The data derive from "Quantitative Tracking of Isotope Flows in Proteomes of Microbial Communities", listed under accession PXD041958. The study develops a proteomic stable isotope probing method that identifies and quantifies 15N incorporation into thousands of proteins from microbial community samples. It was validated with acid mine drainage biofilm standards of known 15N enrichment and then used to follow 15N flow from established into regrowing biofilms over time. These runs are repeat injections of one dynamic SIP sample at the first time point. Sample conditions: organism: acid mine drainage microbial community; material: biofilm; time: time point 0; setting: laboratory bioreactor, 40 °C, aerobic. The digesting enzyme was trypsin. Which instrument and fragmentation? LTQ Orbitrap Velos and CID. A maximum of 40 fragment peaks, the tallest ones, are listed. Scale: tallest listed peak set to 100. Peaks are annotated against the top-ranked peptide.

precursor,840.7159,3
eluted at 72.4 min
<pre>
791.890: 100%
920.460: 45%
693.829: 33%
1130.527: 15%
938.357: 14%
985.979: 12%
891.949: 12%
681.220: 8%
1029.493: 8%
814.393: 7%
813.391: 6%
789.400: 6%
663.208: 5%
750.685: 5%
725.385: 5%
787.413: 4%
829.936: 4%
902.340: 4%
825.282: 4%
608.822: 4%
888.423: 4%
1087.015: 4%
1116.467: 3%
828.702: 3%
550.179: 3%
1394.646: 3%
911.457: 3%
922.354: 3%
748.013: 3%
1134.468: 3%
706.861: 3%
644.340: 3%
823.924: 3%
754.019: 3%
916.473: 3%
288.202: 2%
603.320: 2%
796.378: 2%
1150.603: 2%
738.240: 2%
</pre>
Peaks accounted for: 791.890 (y14++), 920.460 (y17++), 693.829 (y12++), 1130.527 (y21++), 938.357 (b9), 985.979 (y18++), 891.949 (y16++), 681.220 (b6), 1029.493 (y19++), 789.400 (y7), 663.208 (b6-H2O), 1087.015 (y20++), 1116.467 (b11-H2O), 550.179 (b5), 911.457 (y17-H2O++), 1134.468 (b11), 754.019 (y21+++), 603.320 (y6), 738.240 (b7)
First choice: MESDSMGSIPVPAEHYWGAQTAR - 0.99
Modifications: none
Elemental formula: C108H162N30O36S2
Theoretical neutral mass: 2519.1209 Da
Precursor mass error: +2.0 ppm
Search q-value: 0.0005
Residues the ladder does not order: M1-E2, S8-I9, P10-V11, P12-Y16, G18-R23